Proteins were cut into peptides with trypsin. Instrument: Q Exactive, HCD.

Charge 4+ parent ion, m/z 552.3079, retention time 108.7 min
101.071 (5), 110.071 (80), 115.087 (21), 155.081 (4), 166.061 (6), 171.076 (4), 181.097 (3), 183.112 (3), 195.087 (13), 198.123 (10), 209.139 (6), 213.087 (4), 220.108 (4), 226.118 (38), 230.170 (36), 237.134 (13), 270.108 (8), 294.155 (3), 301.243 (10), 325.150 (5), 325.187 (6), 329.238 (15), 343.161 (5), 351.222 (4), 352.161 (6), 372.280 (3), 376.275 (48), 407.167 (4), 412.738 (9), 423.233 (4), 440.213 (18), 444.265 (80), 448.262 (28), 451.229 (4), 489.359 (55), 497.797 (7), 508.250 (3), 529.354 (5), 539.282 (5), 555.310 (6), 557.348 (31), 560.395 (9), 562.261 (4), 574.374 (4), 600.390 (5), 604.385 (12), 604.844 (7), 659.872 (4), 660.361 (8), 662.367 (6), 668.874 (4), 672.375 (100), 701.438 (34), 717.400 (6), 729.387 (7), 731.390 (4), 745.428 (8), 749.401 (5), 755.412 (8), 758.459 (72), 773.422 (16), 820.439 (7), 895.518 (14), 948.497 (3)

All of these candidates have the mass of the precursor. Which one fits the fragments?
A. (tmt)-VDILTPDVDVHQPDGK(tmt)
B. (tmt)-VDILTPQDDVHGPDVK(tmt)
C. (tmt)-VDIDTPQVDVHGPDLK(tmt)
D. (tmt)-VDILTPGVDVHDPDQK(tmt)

Choice C ((tmt)-VDIDTPQVDVHGPDLK(tmt)).

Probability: 99%
Marked peaks: {"101.071": "Imm-Q", "110.071": "Imm-H", "155.081": "int(GP)", "195.087": "int(HG)", "198.123": "int(PQ-CO)", "209.139": "int(VH-CO)", "213.087": "int(PD)", "226.118": "int(PQ)", "230.170": "intact tag", "237.134": "int(VH)", "270.108": "int(GPD)", "294.155": "int(VHG)", "301.243": "a1", "325.187": "int(PQV)", "329.238": "b1", "343.161": "int(QVD)", "351.222": "y4^2", "352.161": "int(DVH)", "376.275": "y1", "407.167": "int(HGPD)", "440.213": "int(PQVD)", "444.265": "b2", "448.262": "y6^2", "451.229": "int(VDVH)", "489.359": "y2", "497.797": "y7^2", "529.354": "a3", "539.282": "int(PQVDV)", "555.310": "y8^2", "557.348": "b3", "604.385": "y3", "604.844": "y9^2", "659.872": "y10-H2O^2", "660.361": "y10-NH3^2", "668.874": "y10^2", "672.375": "b4", "701.438": "y4", "717.400": "y11^2", "745.428": "a5", "755.412": "b5-H2O", "758.459": "y5", "773.422": "b5", "895.518": "y6"}